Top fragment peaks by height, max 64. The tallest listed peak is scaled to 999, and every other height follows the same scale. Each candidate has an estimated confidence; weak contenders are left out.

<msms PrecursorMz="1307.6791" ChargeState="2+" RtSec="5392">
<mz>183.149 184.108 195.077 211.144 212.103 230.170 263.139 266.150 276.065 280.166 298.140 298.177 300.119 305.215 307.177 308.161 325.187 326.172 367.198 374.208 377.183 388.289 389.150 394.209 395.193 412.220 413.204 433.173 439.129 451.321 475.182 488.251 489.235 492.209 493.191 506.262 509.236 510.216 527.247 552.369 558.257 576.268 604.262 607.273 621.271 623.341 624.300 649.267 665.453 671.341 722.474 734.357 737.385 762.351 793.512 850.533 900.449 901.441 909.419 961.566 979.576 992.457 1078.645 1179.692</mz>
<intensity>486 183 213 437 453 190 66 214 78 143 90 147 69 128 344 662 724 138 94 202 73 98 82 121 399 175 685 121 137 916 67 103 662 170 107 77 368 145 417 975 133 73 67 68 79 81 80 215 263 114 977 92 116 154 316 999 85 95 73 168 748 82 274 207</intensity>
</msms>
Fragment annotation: 850.533 y6, 722.474 y4, 552.369 y2, 451.321 y1, 979.576 y7, 325.187 b3, 413.204 int. PLSD, 308.161 b3-NH3, 489.235 int. DPLY, 183.149 int. PL-CO, 212.103 b2, 211.144 int. PL, 527.247 b5, 395.193 b4-NH3, 509.236 b5-H2O, 307.177 b3-H2O, 793.512 y5, 1078.645 y8, 665.453 y3, 649.267 int. PLYDC(cam), 195.077 b2-NH3, 1179.692 y9, 374.208 int. PLY, 184.108 a2, 412.220 b4, 961.566 y7-H2O, 762.351 int. PLYDC(cam)I, 298.177 int. PLS, 510.216 b5-NH3, 280.166 int. PLS-H2O, 326.172 int. DPL, 439.129 int. YDC(cam), 305.215 whole tag, 394.209 b4-H2O, 737.385 b7, 900.449 b8, 389.150 int. DC(cam)I, 623.341 int. PLSDPL, 624.300 b6, 276.065 int. DC(cam), 300.119 int. SDP, 607.273 b6-NH3
What it could be:
1) NPLSDPLYDC(cam)IFTVEGAGLTK(tmtpro)	very high
Modified residues: carbamidomethylation on C10 and a TMTpro tag on K21
Error: +4.4 ppm
Backbone bonds with an ion: 16 of 20
Stretches of unproven order: N1-P2, D9-F12

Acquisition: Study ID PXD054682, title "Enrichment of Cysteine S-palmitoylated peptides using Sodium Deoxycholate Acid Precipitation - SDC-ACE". Species listed for the study: Acyrthosiphon pisum and Mus musculus. Experimental condition: material: tissue membrane protein fraction (pooled TMT mix of six tissues); tmt channels: kidney, heart, brain, liver, brown adipose tissue, white adipose tissue (2 replicates each), tissue mixture; extract: SDC-ACE enriched de-palmitoylated peptides; method: TMTpro labelling, high pH RP fractionation, Orbitrap Exploris 480, HCD; fraction: high pH fraction 04. The peptides come from proteins digested with trypsin. For these spectra the fragmentation method was HCD.